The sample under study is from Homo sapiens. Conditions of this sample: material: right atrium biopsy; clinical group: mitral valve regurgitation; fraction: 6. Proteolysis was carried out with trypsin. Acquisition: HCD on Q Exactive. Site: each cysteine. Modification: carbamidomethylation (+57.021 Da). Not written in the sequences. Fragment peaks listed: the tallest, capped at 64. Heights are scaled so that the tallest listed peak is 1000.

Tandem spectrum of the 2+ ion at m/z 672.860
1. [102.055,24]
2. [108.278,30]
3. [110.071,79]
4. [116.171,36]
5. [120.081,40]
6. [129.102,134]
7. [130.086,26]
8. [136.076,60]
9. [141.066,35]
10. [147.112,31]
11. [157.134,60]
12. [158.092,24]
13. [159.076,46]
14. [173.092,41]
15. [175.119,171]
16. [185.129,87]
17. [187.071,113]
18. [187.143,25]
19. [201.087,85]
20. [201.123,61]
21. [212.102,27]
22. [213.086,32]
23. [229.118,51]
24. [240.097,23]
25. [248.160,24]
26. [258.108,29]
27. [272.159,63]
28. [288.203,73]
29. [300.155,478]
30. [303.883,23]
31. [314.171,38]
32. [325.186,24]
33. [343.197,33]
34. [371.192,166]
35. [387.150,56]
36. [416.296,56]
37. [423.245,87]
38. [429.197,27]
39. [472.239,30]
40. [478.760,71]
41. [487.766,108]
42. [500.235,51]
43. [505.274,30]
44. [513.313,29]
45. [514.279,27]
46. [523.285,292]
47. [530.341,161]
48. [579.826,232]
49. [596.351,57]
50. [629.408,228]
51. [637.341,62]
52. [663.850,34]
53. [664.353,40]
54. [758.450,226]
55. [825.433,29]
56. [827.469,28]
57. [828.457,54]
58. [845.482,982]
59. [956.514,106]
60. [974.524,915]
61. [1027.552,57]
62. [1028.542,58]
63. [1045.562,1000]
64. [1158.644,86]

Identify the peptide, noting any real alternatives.
1. ADIAESQ(+0.98)VNKLR - very strong, 99%

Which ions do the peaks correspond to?
y1 175.119
y2 288.203
y3 416.296
y4 530.341
y5 629.408
y6 758.450
y7 845.482
y7^2 423.245
y8 974.524
y8^2 487.766
y9 1045.562
y9^2 523.285
y10 1158.644
y10^2 579.826
y11^2 637.341
b2 187.071
b3 300.155
b4 371.192
b5 500.235
y1-17 158.092
y4-17 513.313
y7-18 827.469
y7-17 828.457
y8-18 956.514
y8-18^2 478.760
y9-18 1027.552
y9-17 1028.542
y9-18^2 514.279
a2 159.076
a3 272.159
a4 343.197
a5 472.239
prec-18^2 663.850
IA-28 internal 157.134
AE-28 internal 173.092
IA internal 185.129
AE internal 201.087
DI-28 internal 201.123
DI internal 229.118
IAE internal 314.171
DIAE internal 429.197
immonium E 102.055
prec-18^2 iso1 664.353

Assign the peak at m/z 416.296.
Peak m/z 416.296 -> y3: the last 3 residues (KLR), charge 1+.

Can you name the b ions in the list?
b2, b3, b4 and b5.

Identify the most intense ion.
Ion: y9. m/z: 1045.562. Corresponds to the last 9 residues (AESQVNKLR), charge 1+.